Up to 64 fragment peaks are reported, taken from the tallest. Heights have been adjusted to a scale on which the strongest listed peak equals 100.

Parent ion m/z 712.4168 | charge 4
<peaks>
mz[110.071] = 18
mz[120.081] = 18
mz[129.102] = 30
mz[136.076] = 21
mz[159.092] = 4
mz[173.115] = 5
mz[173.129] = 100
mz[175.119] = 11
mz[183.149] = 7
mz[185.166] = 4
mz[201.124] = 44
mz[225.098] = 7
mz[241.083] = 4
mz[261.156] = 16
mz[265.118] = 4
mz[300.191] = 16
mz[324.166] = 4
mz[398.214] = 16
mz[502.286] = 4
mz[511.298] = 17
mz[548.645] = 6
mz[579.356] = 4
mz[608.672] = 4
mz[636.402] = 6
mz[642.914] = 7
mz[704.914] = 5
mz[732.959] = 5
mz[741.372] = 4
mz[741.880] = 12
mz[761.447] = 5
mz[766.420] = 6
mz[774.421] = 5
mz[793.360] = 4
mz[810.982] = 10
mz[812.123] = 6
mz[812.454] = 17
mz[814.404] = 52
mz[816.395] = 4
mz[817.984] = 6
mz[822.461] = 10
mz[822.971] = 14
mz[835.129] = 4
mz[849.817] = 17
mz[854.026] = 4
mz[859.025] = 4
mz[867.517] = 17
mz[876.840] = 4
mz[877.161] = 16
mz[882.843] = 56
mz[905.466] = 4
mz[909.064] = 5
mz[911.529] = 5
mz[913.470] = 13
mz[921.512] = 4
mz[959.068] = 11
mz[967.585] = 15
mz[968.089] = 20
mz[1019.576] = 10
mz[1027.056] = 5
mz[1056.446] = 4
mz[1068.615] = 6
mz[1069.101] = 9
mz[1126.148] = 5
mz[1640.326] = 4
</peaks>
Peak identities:
261.156 → y2
398.214 → y3
511.298 → y4
814.404 → y7
913.470 → y8
741.372 → y13 2+
774.421 → y20 3+
812.123 → y21 3+
849.817 → y22 3+
882.843 → y23 3+
201.124 → b2
300.191 → b3
854.026 → b15 2+
967.585 → b17 2+
129.102 → y1-H2O
959.068 → b17-NH3 2+
173.129 → a2
110.071 → imm. H
120.081 → imm. F
968.089 → b17 2+ iso1
Putative IDs:
- TVVLLLRILSEKHGFNLVTSDIHNK, high, 90%
Mods: none
Chemical formula: C129H216N36O36
Calculated mass: 2845.6178 Da
Cleavages seen: 11 of 24
Order taken from the database: T1-V2, L6-K12, H13-F15, N16-L17, T19-D21, N24-K25

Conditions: The material is from Homo sapiens. Proteins were subjected to digestion with trypsin. Dissociation method: HCD.